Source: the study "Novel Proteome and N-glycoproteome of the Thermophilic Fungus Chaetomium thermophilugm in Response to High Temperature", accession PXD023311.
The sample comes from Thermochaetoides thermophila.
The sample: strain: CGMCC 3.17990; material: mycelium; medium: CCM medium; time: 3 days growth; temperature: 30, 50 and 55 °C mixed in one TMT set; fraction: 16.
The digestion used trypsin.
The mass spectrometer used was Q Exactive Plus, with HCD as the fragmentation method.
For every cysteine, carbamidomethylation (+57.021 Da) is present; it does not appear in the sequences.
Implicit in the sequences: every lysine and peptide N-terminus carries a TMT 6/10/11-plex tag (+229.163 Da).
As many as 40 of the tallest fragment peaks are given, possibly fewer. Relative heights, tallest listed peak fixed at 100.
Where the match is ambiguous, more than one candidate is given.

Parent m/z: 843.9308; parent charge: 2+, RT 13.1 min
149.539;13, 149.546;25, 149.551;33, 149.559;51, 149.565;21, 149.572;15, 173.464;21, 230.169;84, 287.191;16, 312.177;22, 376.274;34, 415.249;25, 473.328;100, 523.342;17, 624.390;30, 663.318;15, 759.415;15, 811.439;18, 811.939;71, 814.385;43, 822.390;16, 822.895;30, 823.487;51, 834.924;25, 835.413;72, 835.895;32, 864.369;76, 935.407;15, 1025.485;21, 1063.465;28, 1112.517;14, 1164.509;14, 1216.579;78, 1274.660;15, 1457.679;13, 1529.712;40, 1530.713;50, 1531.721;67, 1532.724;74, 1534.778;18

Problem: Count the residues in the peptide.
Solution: The peptide is 11 residues long.

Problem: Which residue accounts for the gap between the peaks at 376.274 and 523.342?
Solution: Observed difference: 147.068. Matching residue: phenylalanine (F). Residue mass: 147.068.

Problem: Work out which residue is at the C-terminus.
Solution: Lysine, K.

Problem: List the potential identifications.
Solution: GSCSQDAQTFK (confident, 99%)

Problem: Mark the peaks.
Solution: {"cleaved tag": 230.169, "b(1)": 287.191, "y(1)": 376.274, "y(2)": 523.342, "y(3)": 624.390, "y(5)": 823.487, "precursor-18(2+)": 834.924, "precursor-17(2+)": 835.413, "b(6)": 864.369, "b(7)": 935.407, "b(8)": 1063.465, "b(9)": 1164.509}

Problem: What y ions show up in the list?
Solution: y1, y2, y3 and y5.

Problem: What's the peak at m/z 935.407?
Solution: m/z: 935.407 | Ion: b(7) | Description: the first 7 residues (GSCSQDA), charge 1+

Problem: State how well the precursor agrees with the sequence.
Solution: Calc. m/z 843.9297, error +1.3 ppm.